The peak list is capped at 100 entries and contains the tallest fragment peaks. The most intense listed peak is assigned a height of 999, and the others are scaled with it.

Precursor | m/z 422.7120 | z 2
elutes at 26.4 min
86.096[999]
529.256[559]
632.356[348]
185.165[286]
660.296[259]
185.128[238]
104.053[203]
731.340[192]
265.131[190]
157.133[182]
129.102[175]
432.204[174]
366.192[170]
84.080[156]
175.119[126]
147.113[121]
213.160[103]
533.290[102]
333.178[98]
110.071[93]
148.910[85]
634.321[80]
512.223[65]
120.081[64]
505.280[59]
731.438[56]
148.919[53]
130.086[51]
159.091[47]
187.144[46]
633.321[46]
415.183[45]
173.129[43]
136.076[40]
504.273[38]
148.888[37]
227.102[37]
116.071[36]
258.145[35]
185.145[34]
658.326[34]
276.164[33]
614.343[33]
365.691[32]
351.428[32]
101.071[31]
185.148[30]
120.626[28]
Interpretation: IAMPPC(cam)R
Match confidence: 0.99
Competing matches: nothing close
Modified residues: carbamidomethylation on C6 | Molecular formula: C35H61N11O9S2 | Calculated monoisotopic mass: 843.4095 Da | Bonds covered: 5 of 6 | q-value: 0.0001
Fragment assignments:
175.119	y_1
432.204	y_3
529.256	y_4
265.131	y_4++
660.296	y_5
731.340	y_6
185.128	b_2
157.133	a_2
86.096	L/I immonium
104.053	M immonium

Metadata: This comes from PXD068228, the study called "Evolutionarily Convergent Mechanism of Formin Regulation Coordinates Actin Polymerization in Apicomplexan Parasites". The sample was prepared from Toxoplasma gondii ME49. Sample conditions: strain: ME49; extract: in-gel tryptic digest. Proteins were subjected to digestion with trypsin. Spectra from Orbitrap Eclipse.